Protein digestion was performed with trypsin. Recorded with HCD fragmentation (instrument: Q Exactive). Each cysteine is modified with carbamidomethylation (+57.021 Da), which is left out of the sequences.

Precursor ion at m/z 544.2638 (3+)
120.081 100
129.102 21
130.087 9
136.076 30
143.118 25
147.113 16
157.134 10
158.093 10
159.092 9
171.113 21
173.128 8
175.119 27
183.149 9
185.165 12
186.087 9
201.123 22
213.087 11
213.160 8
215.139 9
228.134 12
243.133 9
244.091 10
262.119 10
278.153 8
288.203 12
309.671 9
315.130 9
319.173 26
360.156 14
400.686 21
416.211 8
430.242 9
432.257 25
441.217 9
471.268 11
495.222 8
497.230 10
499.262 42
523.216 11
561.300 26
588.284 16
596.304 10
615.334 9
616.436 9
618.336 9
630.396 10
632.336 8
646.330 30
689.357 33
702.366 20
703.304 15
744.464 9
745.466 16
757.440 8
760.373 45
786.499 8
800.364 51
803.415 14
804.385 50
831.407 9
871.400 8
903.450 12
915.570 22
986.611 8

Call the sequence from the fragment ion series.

Precursor record: m/z 544.2638 | charge 3+ | neutral mass 1629.770 Da.

y ions, from the C-terminus, starting at water plus a proton (19.018):
y1 147.113: +128.095 = K
y2 278.153: +131.040 = M
y3 441.217: +163.064 = Y
y4 588.284: +147.067 = F
y5 703.304: +115.020 = D
y6 800.364: +97.060 = P
y7 871.400: +71.036 = A
Going from the last y ion to the whole peptide (MH+): 759.38 = residues left unassigned

b series, N-terminal residue first, counted from a proton (1.007):
b(n) 499.262: +498.255 = residues left unassigned
b(n) 646.330: +147.068 = F
b(n) 760.373: +114.043 = N
b(n) 831.407: +71.034 = A

Putting the steps together: [gap 498.255]FNAPDFYMK. This is not a full sequence.

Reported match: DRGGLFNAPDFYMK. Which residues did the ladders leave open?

498.255 Da is DRGGL, whose residues add up to 498.255.
Total: 1629.761 Da calculated, 1629.770 Da from the precursor.

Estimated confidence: confident, 99%
Peak identities:
mz,ion
120.081,imm(F)
129.102,y(1)-H2O
130.087,y(1)-NH3
136.076,imm(Y)
147.113,y(1)
228.134,int GGL
278.153,y(2)
360.156,int PDF
400.686,y(6)^2
416.211,b(8)^2
441.217,y(3)
471.268,a(5)
499.262,b(5)
523.216,int PDFY
588.284,y(4)
618.336,a(6)
646.330,b(6)
703.304,y(5)
760.373,b(7)
800.364,y(6)
803.415,a(8)
831.407,b(8)
871.400,y(7)